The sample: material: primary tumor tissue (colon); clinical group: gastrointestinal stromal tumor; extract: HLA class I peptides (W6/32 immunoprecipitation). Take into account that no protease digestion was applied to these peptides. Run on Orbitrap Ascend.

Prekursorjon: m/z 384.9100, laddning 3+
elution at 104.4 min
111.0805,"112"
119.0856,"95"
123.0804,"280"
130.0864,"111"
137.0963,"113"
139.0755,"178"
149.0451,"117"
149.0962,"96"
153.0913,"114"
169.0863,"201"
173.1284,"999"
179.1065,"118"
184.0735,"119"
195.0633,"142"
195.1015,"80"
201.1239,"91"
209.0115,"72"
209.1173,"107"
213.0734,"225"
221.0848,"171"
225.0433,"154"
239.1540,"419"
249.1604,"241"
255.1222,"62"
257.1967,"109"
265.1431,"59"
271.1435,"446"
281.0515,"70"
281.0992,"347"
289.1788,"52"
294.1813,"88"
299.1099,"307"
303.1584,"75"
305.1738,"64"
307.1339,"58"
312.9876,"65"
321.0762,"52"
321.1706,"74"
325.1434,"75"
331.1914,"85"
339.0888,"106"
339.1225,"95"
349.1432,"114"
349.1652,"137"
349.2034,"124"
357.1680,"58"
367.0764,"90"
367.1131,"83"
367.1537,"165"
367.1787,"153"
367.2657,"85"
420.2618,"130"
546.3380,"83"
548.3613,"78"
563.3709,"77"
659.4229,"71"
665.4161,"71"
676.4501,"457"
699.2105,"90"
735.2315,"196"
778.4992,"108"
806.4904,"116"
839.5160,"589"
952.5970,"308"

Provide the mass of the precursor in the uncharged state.
Take the m/z, subtract 1.00728, multiply what remains by 3, and you get 1151.708 Da.

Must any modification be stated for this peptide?
None to report.

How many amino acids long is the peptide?
9 residues long.

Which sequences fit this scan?
- SLLYLRLFK (99%)

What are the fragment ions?
294.1813 y2 | 563.3709 y4 | 676.4501 y5 | 839.5160 y6 | 420.2618 y6 2+ | 952.5970 y7 | 201.1239 b2 | 130.0864 y1-NH3 | 546.3380 y4-NH3 | 659.4229 y5-NH3 | 173.1284 a2

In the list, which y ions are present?
y2, y4, y5, y6 and y7.

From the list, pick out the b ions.
b2.